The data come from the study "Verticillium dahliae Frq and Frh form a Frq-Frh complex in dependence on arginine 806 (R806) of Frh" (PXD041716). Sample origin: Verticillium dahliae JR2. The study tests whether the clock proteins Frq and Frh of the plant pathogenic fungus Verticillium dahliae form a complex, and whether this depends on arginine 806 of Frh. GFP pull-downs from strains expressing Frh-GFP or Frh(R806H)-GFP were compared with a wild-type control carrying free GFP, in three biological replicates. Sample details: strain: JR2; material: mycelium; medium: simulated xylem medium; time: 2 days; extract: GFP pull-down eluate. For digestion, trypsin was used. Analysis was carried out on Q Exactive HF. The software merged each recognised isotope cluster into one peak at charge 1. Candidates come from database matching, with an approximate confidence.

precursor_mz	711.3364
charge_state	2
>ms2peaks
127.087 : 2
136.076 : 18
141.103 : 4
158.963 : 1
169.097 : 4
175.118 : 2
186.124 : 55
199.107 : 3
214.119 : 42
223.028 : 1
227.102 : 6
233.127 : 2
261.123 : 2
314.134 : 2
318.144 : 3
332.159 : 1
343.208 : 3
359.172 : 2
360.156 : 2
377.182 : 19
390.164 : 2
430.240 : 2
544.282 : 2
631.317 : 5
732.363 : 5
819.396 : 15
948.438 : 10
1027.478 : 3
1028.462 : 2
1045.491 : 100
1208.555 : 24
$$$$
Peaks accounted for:
175.12 y1
343.21 y3
430.24 y4
544.28 y5
631.32 y6
732.36 y7
819.40 y8
948.44 y9
1045.49 y10
1208.56 y11
214.12 b2
377.18 b3
1027.48 y10-H2O
1028.46 y10-NH3
359.17 b3-H2O
360.16 b3-NH3
186.12 a2
141.10 internal PA-CO
169.10 internal PA
199.11 internal PE-CO
227.10 internal PE
233.13 internal YP-CO
261.12 internal YP
314.13 internal PES
390.16 internal YPE
136.08 imm. Y
Peptide call: NVYPESTSNSPAR - confident
Calculated mass: 1420.6583 Da | Precursor error: -0.0 ppm | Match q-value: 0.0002